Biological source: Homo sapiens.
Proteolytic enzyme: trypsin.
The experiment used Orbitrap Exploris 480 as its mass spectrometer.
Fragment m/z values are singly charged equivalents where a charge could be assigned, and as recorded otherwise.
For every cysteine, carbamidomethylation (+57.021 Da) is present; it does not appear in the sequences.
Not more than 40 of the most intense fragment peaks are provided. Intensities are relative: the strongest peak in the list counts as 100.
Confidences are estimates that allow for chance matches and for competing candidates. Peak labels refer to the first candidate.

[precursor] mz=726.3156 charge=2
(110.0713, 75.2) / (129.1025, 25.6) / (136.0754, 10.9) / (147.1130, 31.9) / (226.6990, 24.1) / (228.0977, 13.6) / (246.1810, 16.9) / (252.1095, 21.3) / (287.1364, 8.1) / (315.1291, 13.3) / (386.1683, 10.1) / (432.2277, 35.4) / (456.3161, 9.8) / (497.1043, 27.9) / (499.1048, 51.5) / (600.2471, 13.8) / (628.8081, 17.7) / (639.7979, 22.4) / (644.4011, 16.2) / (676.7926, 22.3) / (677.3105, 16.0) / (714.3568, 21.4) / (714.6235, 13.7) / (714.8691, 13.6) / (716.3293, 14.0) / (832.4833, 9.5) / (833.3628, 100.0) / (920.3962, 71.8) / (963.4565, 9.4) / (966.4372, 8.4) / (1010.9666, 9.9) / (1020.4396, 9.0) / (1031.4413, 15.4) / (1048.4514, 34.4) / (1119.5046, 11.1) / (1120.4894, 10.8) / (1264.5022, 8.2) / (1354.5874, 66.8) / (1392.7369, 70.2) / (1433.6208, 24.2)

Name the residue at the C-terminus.
K, that is, lysine.

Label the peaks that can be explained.
- 147.1130: y1
- 432.2277: y4
- 833.3628: y8
- 920.3962: y9
- 1048.4514: y10
- 1119.5046: y11
- 716.3293: b8
- 129.1025: y1-H2O
- 1031.4413: y10-NH3
- 228.0977: b3-H2O
- 315.1291: b4-H2O
- 386.1683: b5-H2O
- 287.1364: SAQ internal

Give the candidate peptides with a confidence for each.
ASSSAQSPCGSPGMK
Conf.: secure

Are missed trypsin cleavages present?
None present.

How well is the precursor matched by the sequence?
We calculate m/z 726.3163, so the error is -1.0 ppm.